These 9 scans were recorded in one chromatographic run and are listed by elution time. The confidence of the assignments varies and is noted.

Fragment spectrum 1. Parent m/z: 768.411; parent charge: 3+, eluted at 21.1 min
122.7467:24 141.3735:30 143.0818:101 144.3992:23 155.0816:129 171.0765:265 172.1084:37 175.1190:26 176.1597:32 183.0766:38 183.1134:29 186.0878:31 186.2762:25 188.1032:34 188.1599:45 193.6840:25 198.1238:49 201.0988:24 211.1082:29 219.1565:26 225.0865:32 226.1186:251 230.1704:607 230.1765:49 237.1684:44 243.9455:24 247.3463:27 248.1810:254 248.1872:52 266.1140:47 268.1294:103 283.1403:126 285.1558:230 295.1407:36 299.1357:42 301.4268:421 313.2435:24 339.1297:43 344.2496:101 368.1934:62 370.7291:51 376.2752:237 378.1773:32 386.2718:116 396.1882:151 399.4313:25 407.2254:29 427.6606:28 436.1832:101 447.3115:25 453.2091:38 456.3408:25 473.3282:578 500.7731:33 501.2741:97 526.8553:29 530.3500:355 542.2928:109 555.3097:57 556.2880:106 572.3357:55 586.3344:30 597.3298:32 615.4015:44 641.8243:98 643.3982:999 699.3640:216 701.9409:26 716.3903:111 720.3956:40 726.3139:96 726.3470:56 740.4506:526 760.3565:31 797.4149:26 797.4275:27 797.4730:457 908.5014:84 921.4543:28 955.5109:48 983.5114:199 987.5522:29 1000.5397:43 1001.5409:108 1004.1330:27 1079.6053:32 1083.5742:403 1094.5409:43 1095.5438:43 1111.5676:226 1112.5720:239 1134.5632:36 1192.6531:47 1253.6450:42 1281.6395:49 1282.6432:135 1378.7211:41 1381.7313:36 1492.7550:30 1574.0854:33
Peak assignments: 643.3982: y4; 230.1704: cleaved tag; 473.3282: y2; 740.4506: y5; 797.4730: y6; 1083.5742: a9; 530.3500: y3; 171.0765: internal-P(+15.99)G; 226.1186: internal-PQ; 1112.5720: b9 isotope; 376.2752: y1; 1111.5676: b9; 699.3640: b5-NH3; 983.5114: b8; 396.1882: internal-PP(+15.99)GQ; 155.0816: internal-GP; 283.1403: internal-GPQ; 386.2718: b1; 716.3903: b5; 556.2880: b9++; 268.1294: internal-GPP(+15.99); 143.0818: internal-P(+15.99)G-CO; 908.5014: y7-NH3; 555.3097: b3-NH3; 572.3357: b3; 370.7291: y5++; 198.1238: internal-PQ-CO; 1281.6395: b11; 955.5109: a8; 1192.6531: y10; 237.1684: y2++; 1095.5438: b9-NH3 isotope; 1094.5409: b9-NH3; 299.1357: internal-P(+15.99)GQ; 1253.6450: a11; 453.2091: internal-P(+15.99)GPQG; 1079.6053: y9; 186.0878: internal-GQ; 407.2254: b6++; 211.1082: internal-PP(+15.99); 183.1134: internal-PP(+15.99)-CO
Possible identities:
1. (+229.16)-RGESGPP(+15.99)GQP(+15.99)GPQGPP(+15.99)GPK(+229.16) [0.70]

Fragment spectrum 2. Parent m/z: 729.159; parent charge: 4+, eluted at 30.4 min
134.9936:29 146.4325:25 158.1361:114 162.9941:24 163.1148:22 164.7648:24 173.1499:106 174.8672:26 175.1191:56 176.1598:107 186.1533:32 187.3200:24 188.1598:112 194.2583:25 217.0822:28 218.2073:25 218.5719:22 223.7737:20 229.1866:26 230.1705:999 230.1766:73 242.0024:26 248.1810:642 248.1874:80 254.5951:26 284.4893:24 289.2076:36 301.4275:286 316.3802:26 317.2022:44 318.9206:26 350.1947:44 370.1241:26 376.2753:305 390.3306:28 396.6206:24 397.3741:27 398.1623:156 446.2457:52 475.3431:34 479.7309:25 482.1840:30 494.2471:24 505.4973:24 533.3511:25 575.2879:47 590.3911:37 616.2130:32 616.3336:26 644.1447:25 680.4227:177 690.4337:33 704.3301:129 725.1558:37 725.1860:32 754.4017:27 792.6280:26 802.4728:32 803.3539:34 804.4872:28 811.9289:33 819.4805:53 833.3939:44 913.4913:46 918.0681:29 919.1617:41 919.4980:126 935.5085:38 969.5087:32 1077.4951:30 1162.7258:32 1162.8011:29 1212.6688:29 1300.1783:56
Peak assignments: 230.1705: cleaved tag; 376.2753: y1; 704.3301: b4; 819.4805: y5; 446.2457: b2; 575.2879: b3; 317.2022: b1; 289.2076: a1; 475.3431: y2; 690.4337: y4; 1077.4951: b8; 918.0681: y10++
Possible identities:
1. (+229.16)-SEEEQSSASVK(+229.16)K(+229.16)DETNVK(+229.16) with an M+2 precursor [0.90]

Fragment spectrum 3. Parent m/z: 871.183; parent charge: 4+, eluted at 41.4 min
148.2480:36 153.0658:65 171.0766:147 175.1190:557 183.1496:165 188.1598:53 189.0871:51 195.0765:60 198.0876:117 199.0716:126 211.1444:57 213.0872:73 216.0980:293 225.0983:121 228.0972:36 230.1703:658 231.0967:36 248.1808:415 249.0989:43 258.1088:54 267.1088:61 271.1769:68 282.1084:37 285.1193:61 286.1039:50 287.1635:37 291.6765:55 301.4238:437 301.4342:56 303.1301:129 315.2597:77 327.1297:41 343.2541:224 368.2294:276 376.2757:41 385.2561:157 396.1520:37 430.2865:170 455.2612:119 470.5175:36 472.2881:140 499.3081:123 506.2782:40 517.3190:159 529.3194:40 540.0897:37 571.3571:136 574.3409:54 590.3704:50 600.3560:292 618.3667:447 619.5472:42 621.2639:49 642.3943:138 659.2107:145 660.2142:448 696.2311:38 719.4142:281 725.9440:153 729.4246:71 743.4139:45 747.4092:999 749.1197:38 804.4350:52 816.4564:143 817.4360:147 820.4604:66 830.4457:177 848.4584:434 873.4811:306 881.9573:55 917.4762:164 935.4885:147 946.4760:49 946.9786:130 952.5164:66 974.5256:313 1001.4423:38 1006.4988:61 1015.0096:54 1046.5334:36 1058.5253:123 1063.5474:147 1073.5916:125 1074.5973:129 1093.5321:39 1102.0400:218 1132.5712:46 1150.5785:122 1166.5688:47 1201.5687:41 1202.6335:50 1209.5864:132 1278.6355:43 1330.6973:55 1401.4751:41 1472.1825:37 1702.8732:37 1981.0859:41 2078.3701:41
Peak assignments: 747.4092: b5; 230.1703: cleaved tag; 175.1190: y1; 618.3667: b4; 848.4584: b6; 974.5256: y10; 873.4811: y9; 216.0980: internal-SQ; 600.3560: b4-H2O; 719.4142: a5; 368.2294: y3-NH3; 343.2541: b1; 1102.0400: y20++; 830.4457: b6-H2O; 430.2865: b2; 183.1496: internal-PI-CO; 917.4762: b7-H2O; 517.3190: b3; 385.2561: y3; 171.0766: internal-ST-H2O; 1063.5474: b8; 817.4360: y15++; 935.4885: b7; 816.4564: y8; 472.2881: y4; 642.3943: y6; 571.3571: y5; 1209.5864: y22++; 946.9786: y17++ isotope; 303.1301: internal-SQS; 1074.5973: y11 isotope; 1073.5916: y11; 499.3081: b3-H2O; 1058.5253: y19++; 1150.5785: b9; 225.0983: internal-SH; 455.2612: y4-NH3; 198.0876: internal-SQ-H2O; 315.2597: a1; 213.0872: internal-TE-H2O; 729.4246: y7; 271.1769: y2-NH3; 820.4604: a6; 1006.4988: y18-NH3++; 267.1088: internal-HE; 285.1193: internal-SQS-H2O; 211.1444: internal-PI; 881.9573: y16++; 1330.6973: y13; 258.1088: internal-QE; 1015.0096: y18++; 189.0871: internal-ST; 1202.6335: y12; 590.3704: a4; 946.4760: y17++; 1132.5712: b9-H2O; 1278.6355: b10; 249.0989: internal-HE-H2O; 1093.5321: y20-NH3++; 396.1520: internal-HEE; 231.0967: internal-TE
Possible identities:
1. (+229.16)-LSSTETSQSQSSHEEFRQEVTGSSAVSPIR with an M+1 precursor [0.99]

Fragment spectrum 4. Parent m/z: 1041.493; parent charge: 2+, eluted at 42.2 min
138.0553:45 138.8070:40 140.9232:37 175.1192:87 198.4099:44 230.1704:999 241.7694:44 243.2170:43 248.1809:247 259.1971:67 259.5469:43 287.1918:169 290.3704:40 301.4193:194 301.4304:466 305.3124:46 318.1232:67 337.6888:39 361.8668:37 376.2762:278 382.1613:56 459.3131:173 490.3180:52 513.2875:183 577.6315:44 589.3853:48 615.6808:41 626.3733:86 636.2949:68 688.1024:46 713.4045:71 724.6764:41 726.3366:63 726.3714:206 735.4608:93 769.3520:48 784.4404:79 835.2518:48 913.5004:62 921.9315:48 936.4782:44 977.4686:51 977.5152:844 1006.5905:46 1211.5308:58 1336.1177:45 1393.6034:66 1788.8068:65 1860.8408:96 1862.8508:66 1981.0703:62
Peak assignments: 230.1704: cleaved tag; 513.2875: b3; 287.1918: b1; 175.1192: y1; 626.3733: b4; 784.4404: b6; 713.4045: b5; 636.2949: y5; 259.1971: a1; 318.1232: y2-NH3
Possible identities:
1. (+229.16)-GPELSAQEQM(+15.99)EGMLC(+57.02)R with an M+1 precursor [0.85]

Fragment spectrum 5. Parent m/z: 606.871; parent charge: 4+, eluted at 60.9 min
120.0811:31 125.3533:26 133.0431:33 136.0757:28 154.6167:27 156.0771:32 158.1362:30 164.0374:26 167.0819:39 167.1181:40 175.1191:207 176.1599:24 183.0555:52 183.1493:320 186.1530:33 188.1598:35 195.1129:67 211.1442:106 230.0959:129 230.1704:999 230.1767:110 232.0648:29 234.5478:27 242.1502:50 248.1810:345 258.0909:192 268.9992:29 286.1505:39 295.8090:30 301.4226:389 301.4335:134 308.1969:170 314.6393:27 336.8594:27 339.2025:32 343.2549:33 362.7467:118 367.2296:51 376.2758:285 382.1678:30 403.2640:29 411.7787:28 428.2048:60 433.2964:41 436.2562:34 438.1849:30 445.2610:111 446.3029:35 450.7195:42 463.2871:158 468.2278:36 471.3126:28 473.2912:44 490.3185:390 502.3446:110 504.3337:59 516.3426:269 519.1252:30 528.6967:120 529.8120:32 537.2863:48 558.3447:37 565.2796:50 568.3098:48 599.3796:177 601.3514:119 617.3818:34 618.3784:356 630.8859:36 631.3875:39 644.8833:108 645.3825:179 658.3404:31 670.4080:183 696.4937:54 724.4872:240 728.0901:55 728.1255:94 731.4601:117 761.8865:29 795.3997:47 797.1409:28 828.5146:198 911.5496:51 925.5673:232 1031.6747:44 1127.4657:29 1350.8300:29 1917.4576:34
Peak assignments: 230.1704: cleaved tag; 490.3185: y2; 618.3784: y3; 376.2758: y1; 516.3426: b5++; 724.4872: b2; 925.5673: y6; 828.5146: y5; 645.3825: b13+++; 308.1969: internal-PPL; 463.2871: y6++; 601.3514: y3-NH3; 362.7467: b2++; 731.4601: y4; 644.8833: b7++; 696.4937: a2; 367.2296: b1; 565.2796: internal-PPLPC(+57.02); 473.2912: y2-NH3; 1031.6747: b5; 468.2278: internal-PLPC(+57.02); 436.2562: internal-PPLQ; 133.0431: Imm-C(cam); 339.2025: internal-PLQ
Possible identities:
1. (+229.16)-HK(+229.16)PPLPC(+57.02)PLPPLQNK(+229.16) with an M+1 precursor [0.99]

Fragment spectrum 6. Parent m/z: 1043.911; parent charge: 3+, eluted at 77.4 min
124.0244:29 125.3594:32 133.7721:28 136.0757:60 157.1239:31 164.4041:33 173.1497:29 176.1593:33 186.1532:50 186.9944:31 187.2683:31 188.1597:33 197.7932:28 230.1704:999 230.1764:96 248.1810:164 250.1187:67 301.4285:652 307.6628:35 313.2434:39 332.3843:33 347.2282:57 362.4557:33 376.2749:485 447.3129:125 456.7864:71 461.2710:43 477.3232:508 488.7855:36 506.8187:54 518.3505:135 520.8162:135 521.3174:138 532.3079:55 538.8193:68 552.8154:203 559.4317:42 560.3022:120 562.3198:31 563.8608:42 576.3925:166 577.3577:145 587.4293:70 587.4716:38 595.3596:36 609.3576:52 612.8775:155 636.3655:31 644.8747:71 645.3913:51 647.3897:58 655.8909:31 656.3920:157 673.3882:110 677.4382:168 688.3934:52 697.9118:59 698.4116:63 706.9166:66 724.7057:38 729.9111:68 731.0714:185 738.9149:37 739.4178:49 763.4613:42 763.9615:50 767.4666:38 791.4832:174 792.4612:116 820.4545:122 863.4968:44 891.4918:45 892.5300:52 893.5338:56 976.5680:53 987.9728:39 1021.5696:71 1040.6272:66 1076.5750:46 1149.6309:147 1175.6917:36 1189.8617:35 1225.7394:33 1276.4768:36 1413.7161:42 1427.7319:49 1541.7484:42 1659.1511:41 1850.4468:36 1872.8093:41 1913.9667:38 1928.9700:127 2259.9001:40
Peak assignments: 230.1704: cleaved tag; 477.3232: y2; 376.2749: y1; 552.8154: b5++; 791.4832: y5; 677.4382: y4; 576.3925: y3; 1149.6309: y9; 1021.5696: y7; 644.8747: b7++; 587.4293: b1; 729.9111: b9-H2O++; 1040.6272: b5-CH4SO; 136.0757: Imm-Y; 893.5338: y6 isotope; 976.5680: b4; 609.3576: b6++; 688.3934: b8++; 892.5300: y6; 739.4178: b9++ isotope; 1427.7319: y11; 559.4317: a1; 738.9149: b9++; 488.7855: b4++; 636.3655: b7-NH3++
Possible identities:
1. (+229.16)-K(+229.16)NQM(+15.99)QIASTLLN(+0.98)YGAETNTVTK(+229.16) [0.80]
2. (+229.16)-K(+229.16)NQM(+15.99)QIASTLLNYGAETNTVTK(+229.16) with an M+1 precursor [0.10]
Deamidation and a 13C precursor both add about 1 Da.

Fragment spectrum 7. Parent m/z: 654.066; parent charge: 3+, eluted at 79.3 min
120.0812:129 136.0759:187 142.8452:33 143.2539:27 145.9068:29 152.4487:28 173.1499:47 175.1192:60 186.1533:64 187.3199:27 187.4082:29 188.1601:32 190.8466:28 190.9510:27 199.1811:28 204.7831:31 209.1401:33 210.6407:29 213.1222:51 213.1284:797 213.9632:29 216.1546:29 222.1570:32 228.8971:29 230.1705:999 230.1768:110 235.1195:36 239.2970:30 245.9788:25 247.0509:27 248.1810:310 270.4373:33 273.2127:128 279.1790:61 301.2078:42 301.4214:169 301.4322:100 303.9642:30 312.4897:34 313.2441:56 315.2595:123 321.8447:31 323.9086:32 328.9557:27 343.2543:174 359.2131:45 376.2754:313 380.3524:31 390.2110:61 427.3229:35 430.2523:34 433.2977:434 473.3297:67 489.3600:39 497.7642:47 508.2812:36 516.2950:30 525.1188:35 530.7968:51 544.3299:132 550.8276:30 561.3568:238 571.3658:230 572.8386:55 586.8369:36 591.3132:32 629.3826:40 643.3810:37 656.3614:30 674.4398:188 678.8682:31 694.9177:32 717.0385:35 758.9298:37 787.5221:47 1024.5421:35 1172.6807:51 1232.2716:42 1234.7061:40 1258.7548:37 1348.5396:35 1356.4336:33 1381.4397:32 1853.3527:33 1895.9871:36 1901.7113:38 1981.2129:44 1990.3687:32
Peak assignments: 230.1705: cleaved tag; 433.2977: y2; 376.2754: y1; 561.3568: y3; 571.3658: b3; 674.4398: y4; 343.2543: b1; 544.3299: y3-NH3; 315.2595: a1; 787.5221: y5; 643.3810: b9++; 586.8369: b8++; 694.9177: y10++
Possible identities:
1. (+229.16)-ILDRC(+57.02)ATILLQGK(+229.16) with an M+1 precursor [0.99]

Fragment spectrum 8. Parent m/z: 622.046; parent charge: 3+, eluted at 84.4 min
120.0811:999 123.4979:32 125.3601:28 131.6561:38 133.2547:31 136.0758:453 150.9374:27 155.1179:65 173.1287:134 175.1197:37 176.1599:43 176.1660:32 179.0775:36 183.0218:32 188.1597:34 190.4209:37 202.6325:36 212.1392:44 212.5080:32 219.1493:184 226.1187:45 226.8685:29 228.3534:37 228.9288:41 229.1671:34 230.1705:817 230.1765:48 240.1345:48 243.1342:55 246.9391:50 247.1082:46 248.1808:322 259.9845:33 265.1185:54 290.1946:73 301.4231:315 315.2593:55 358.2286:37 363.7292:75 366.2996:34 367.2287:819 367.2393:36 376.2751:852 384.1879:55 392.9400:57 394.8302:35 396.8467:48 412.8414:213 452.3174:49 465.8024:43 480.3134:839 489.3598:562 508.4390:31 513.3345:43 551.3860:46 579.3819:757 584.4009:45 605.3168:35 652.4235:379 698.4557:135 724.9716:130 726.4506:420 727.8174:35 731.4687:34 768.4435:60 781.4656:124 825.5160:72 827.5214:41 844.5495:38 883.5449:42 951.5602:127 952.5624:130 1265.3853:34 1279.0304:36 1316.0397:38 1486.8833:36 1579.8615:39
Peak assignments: 120.0811: Imm-F; 376.2751: y1; 480.3134: b2; 367.2287: b1; 230.1705: cleaved tag; 579.3819: b3; 489.3598: y2; 136.0758: Imm-Y; 726.4506: b4; 652.4235: y3; 698.4557: a4; 952.5624: b7-H2O isotope; 951.5602: b7-H2O; 781.4656: y4; 363.7292: b4++; 290.1946: b3++; 825.5160: b5; 243.1342: internal-IE; 452.3174: a2; 551.3860: a3
Possible identities:
1. (+229.16)-HIVFVGSIEYLK(+229.16) with an M+1 precursor [0.99]

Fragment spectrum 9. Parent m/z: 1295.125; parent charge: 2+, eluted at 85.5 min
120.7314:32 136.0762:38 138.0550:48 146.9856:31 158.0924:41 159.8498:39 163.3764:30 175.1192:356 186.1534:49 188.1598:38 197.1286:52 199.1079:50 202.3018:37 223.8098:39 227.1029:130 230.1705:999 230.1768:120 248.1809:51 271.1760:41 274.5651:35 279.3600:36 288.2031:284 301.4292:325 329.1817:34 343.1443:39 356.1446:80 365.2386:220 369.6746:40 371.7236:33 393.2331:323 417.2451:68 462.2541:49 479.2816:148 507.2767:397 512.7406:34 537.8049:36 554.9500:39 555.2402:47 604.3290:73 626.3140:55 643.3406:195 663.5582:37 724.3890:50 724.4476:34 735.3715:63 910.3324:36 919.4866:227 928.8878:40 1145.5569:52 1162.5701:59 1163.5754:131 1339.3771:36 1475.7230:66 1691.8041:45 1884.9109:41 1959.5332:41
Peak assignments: 230.1705: cleaved tag; 507.2767: b2; 175.1192: y1; 393.2331: b1; 288.2031: y2; 919.4866: y7; 365.2386: a1; 643.3406: y5; 479.2816: a2; 1163.5754: y9 isotope; 227.1029: internal-EP; 356.1446: internal-PEE; 604.3290: b3; 417.2451: y3; 735.3715: b4; 1162.5701: y9; 626.3140: y5-NH3; 1145.5569: y9-NH3; 197.1286: internal-PV; 199.1079: internal-EP-CO; 555.2402: internal-PVDQD; 158.0924: y1-NH3; 271.1760: y2-NH3; 343.1443: internal-NPM; 136.0762: Imm-Y
Possible identities:
1. (+229.16)-YNPMYSEPVDQDYLPEELR with an M+2 precursor [0.99]

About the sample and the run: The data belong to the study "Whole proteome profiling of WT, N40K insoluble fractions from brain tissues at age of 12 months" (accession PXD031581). Sample: Mus musculus. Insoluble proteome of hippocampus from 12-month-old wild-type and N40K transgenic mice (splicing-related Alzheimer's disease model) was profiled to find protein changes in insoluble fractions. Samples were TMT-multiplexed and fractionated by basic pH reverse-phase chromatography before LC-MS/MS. Peptides were generated by digestion with trypsin. Acquisition: HCD on Q Exactive HF.